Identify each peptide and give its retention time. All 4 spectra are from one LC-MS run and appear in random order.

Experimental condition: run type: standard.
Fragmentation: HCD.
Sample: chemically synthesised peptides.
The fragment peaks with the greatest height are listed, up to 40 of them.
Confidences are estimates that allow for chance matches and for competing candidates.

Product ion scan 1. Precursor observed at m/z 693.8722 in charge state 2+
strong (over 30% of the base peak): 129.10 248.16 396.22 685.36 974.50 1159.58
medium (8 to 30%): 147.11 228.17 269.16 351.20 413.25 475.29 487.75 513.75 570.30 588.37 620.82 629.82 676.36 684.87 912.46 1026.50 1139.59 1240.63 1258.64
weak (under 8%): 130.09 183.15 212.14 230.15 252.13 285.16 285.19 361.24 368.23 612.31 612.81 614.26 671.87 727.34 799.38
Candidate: KVGQPC(cam)ELNITK [high, 99%]
Peak identities: y1-H2O at 129.10, y1-NH3 at 130.09, y1 at 147.11, b2 at 228.17, y2-H2O at 230.15, y2 at 248.16, int(VGQ) at 285.16, b3 at 285.19, y3 at 361.24, b4-NH3 at 396.22, b4 at 413.25, y4 at 475.29, y8(2+) at 487.75, b9(2+) at 513.75, b10(2+) at 570.30, y5 at 588.37, b11-NH3(2+) at 612.31, b11-NH3(2+)+i at 612.81, int(PC(cam)ELN) at 614.26, b11(2+) at 620.82, y11(2+) at 629.82, parent-H2O(2+) at 684.87, parent-NH3(2+) at 685.36, int(PC(cam)ELNI) at 727.34, b7 at 799.38, b8 at 912.46, y8 at 974.50, b9 at 1026.50, b10 at 1139.59, y10 at 1159.58, b11 at 1240.63, y11 at 1258.64
Elution time: 24.0 minutes

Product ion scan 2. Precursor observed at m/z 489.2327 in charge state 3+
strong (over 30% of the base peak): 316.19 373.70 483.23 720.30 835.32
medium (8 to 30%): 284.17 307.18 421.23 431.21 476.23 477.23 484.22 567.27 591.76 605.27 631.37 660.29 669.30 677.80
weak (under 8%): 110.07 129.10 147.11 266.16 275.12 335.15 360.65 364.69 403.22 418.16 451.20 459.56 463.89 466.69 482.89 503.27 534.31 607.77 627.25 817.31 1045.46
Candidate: TRSMEDDPIHHK [high, 99%]
Peak identities: Imm-H at 110.07, y1-H2O at 129.10, y1 at 147.11, y2-H2O at 266.16, int(HH) at 275.12, y2 at 284.17, y5(2+) at 316.19, b6(2+) at 360.65, y6-H2O(2+) at 364.69, y6(2+) at 373.70, y3-H2O at 403.22, b7(2+) at 418.16, y3 at 421.23, y7(2+) at 431.21, b8(2+) at 466.69, b4 at 476.23, parent-H2O(3+) at 483.23, y4 at 534.31, b10(2+) at 591.76, b5 at 605.27, y5 at 631.37, b11(2+) at 660.29, b6 at 720.30, b7-H2O at 817.31, b7 at 835.32, b9 at 1045.46
Elution time: 13.3 minutes

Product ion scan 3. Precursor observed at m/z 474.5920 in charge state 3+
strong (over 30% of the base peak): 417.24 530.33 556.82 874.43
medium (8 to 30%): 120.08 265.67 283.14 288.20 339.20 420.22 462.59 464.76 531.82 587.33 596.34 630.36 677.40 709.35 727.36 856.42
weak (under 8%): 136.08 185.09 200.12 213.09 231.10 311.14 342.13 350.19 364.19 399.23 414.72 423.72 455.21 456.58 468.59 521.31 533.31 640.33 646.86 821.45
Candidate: ETELKGSFIELR [high, 99%]
Peak identities: Imm-F at 120.08, y3-H2O(2+) at 200.12, b2-H2O at 213.09, b2 at 231.10, y4(2+) at 265.67, y2 at 288.20, y5(2+) at 339.20, b3-H2O at 342.13, b7-H2O(2+) at 364.19, y3-H2O at 399.23, y3 at 417.24, int(KGSF) at 420.22, b4-H2O at 455.21, parent-H2O(3+) at 468.59, y4 at 530.33, y9(2+) at 531.82, y10-H2O(2+) at 587.33, y10(2+) at 596.34, b6-H2O at 640.33, y11(2+) at 646.86, y5 at 677.40, b7-H2O at 727.36, y7 at 821.45, b8-H2O at 874.43
Elution time: 36.4 minutes

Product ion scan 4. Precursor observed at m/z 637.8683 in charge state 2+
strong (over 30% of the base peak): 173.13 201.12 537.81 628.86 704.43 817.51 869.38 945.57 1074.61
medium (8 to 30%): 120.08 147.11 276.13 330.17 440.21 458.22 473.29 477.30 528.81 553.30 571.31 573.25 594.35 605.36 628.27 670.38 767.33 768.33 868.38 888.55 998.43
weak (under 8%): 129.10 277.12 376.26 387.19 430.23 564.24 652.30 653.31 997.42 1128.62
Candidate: SLEGALVQTTKK [high, 99%]
Peak identities: y1-H2O at 129.10, y1 at 147.11, a2 at 173.13, b2 at 201.12, b3 at 330.17, y3 at 376.26, b4 at 387.19, a5 at 430.23, b5-H2O at 440.21, b5 at 458.22, y9(2+) at 473.29, y4 at 477.30, y10-H2O(2+) at 528.81, y10(2+) at 537.81, b6-H2O at 553.30, b6 at 571.31, y11(2+) at 594.35, y5 at 605.36, parent-H2O(2+) at 628.86, b7 at 670.38, y6 at 704.43, y7 at 817.51, y8 at 888.55, y9 at 945.57, y10 at 1074.61, b11 at 1128.62
Elution time: 27.7 minutes